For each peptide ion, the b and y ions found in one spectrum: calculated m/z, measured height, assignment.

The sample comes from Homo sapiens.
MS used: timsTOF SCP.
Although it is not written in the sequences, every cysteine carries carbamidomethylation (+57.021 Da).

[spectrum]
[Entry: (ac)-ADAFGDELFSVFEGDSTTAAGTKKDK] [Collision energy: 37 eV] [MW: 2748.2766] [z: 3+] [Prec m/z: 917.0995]
300.119 999 (b3);
409.740 827 (y8++);
447.187 956 (b4);
504.209 990 (b5);
619.236 801 (b6);
778.384 801 (y15++);
871.434 560 (y17++);
944.968 181 (y18++);
1001.510 870 (y19++);
1066.031 827 (y20++);
1225.590 370 (y23++);
1279.649 77 (y13)

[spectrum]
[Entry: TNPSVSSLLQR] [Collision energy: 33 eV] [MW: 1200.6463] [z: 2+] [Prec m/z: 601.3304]
400.183 886 (b4);
416.262 910 (y3);
586.283 282 (b6);
616.378 999 (y5);
703.410 427 (y6);
802.478 338 (y7);
889.510 564 (y8);
986.563 596 (y9)

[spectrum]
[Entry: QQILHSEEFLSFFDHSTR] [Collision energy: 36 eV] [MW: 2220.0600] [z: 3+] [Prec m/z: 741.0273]
276.167 742 (y2);
308.146 881 (y5++);
363.199 764 (y3);
370.208 279 (b3);
381.680 940 (y6++);
455.214 73 (y7++);
483.238 389 (b8++);
498.730 757 (y8++);
500.258 668 (y4);
556.772 933 (b9++);
613.314 800 (b10++);
615.284 595 (y5);
620.352 683 (b5);
628.807 999 (y10++);
656.830 536 (b11++);
693.328 492 (y11++);
762.353 683 (y6);
801.365 624 (y13++);
869.895 184 (y14++);
909.421 588 (y7);
965.469 529 (b8);
996.453 353 (y8);
1256.606 397 (y10)

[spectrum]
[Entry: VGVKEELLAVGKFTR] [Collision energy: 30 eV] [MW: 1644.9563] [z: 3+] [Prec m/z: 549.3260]
276.167 255 (y2);
304.679 445 (y5++);
354.214 999 (y6++);
378.219 473 (b7++);
389.732 170 (y7++);
423.235 396 (y3);
434.761 473 (b8++);
446.274 457 (y8++);
470.279 490 (b9++);
502.816 412 (y9++);
551.330 510 (y4);
567.338 477 (y10++);
608.352 991 (y5);
631.859 821 (y11++);
642.346 631 (b6);
695.906 437 (y12++);
707.420 554 (y6);
745.440 574 (y13++);
755.430 542 (b7);
773.951 433 (y14++);
778.457 352 (y7);
868.514 214 (b8);
891.541 315 (y8);
939.551 445 (b9);
1038.619 129 (b10);
1262.710 150 (y11)